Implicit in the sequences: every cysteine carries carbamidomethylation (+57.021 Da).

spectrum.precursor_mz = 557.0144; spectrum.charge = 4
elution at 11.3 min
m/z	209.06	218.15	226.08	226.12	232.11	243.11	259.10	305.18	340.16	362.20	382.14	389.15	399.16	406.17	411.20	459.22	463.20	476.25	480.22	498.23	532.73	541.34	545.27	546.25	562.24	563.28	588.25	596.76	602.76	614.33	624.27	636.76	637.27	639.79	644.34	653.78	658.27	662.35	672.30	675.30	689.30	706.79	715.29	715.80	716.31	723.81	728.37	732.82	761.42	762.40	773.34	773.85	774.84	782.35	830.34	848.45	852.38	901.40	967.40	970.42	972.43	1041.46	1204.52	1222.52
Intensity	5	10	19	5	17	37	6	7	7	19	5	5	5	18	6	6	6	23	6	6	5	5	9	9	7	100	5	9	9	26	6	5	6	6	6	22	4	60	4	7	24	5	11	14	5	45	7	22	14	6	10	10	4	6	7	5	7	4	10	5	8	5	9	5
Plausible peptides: {"NQYASEHHPQNASVVSNGSAK": "99%"}
Modifications: none
Chemical formula: C92H141N31O34
Calculated monoisotopic mass: 2224.0257 Da
Matched intensity: 71%
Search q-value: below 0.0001
Order taken from the database: N1-Q2, A4-H7, A20-K21
Labelled peaks: 218.15 = y2, 305.18 = y3, 362.20 = y4, 476.25 = y5, 563.28 = y6, 662.35 = y7, 761.42 = y8, 848.45 = y9, 243.11 = b2, 406.17 = b3, 830.34 = b7, 967.40 = b8, 532.73 = b9^2, 596.76 = b10^2, 653.78 = b11^2, 689.30 = b12^2, 732.82 = b13^2, 782.35 = b14^2, 459.22 = y5-NH3, 545.27 = y6-H2O, 546.25 = y6-NH3, 644.34 = y7-H2O, 226.08 = b2-NH3, 389.15 = b3-NH3, 588.25 = b10-NH3^2, 723.81 = b13-H2O^2, 773.34 = b14-H2O^2, 226.12 = int(PQ), 259.10 = int(SNG), 340.16 = int(PQN), 411.20 = int(PQNA), 498.23 = int(PQNAS), 773.85 = b14-H2O^2 isotope

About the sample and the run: Proteins were digested with trypsin. Fragmentation was carried out by HCD.